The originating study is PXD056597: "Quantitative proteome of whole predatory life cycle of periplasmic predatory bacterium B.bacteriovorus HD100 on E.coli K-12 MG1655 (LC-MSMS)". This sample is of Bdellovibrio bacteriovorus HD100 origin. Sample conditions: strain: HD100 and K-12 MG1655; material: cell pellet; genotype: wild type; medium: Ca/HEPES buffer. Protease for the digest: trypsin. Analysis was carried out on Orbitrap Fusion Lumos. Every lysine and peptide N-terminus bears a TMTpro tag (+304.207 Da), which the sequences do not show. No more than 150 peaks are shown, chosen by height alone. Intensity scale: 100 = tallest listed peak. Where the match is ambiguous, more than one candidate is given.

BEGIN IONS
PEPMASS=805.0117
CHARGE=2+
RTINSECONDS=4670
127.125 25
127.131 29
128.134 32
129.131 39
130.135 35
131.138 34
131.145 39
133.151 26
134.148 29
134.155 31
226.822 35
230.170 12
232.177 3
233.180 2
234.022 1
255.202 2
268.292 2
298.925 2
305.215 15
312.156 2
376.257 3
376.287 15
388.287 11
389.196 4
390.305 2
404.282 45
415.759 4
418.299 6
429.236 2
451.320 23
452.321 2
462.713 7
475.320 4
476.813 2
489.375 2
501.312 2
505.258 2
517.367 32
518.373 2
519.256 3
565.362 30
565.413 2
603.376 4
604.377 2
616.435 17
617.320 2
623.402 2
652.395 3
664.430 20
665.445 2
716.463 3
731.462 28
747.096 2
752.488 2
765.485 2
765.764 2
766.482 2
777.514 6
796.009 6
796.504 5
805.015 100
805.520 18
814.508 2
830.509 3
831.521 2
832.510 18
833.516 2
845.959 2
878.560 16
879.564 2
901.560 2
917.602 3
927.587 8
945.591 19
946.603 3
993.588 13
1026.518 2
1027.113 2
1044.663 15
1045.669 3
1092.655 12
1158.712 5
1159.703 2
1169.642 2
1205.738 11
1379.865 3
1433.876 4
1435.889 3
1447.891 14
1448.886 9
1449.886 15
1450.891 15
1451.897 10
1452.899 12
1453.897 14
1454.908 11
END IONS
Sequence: VIVDTLVNK (99%)
PTMs: only the fixed ones; Elemental formula: C61[13C]14H131N13[15N]4O20; Monoisotopic mass: 1608.0107 Da; Precursor error: -1.2 ppm; Bonds covered: 8 of 8; Protein: Protein translocase subunit SecD (secD, Q6MKZ2); Protein positions: 548-556; Organism: Bdellovibrio bacteriovorus
Explained peaks:
127.125,reporter
127.131,reporter
128.134,reporter
129.131,reporter
130.135,reporter
131.138,reporter
131.145,reporter
133.151,reporter
134.148,reporter
134.155,reporter
305.215,whole tag
376.287,a1
404.282,b1
429.236,internal IVDT
451.320,y1
452.321,y1 isotope
489.375,a2
517.367,b2
518.373,b2 isotope
565.362,y2
603.376,y8++
616.435,b3
664.430,y3
731.462,b4
777.514,y4
796.009,precursor-H2O++
796.504,precursor-H2O++ isotope
805.015,precursor++
805.520,precursor++ isotope
832.510,b5
833.516,b5 isotope
878.560,y5
879.564,y5 isotope
917.602,a6
927.587,b6-H2O
945.591,b6
946.603,b6 isotope
993.588,y6
1044.663,b7
1045.669,b7 isotope
1092.655,y7
1158.712,b8
1205.738,y8